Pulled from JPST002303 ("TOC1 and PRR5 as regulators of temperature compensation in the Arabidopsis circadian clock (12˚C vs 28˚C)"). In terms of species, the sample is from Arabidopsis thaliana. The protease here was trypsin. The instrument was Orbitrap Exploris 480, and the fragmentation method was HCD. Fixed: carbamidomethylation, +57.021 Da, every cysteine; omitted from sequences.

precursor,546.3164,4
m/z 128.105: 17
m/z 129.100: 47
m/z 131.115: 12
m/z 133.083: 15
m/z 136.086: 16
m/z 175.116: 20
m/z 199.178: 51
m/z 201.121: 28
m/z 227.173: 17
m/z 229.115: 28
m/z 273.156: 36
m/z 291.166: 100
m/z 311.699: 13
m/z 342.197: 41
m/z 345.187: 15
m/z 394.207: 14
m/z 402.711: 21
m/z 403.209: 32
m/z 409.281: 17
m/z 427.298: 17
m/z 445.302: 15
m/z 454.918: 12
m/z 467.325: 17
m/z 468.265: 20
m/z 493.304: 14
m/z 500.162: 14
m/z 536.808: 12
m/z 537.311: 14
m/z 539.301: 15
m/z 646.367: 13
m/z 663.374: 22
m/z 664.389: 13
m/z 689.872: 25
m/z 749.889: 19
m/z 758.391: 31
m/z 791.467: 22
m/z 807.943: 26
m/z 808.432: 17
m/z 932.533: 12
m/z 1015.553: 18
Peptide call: LLDLIVHSLYSHKEVFLR
Confidence: very strong, 99%
Modified residues: none
Bonds covered: 9 of 17
Neutral mass: 2181.236 Da
Residues whose order the peaks leave open: S8-Y10, S11-H12, E14-L17
Identified fragments: 175.116 [y_1] | 663.374 [y_5] | 791.467 [y_6] | 1015.553 [y_8] | 689.872 [y_11^2] | 758.391 [y_12^2] | 807.943 [y_13^2] | 227.173 [b_2] | 342.197 [b_3] | 749.889 [y_12-NH3^2] | 199.178 [a_2]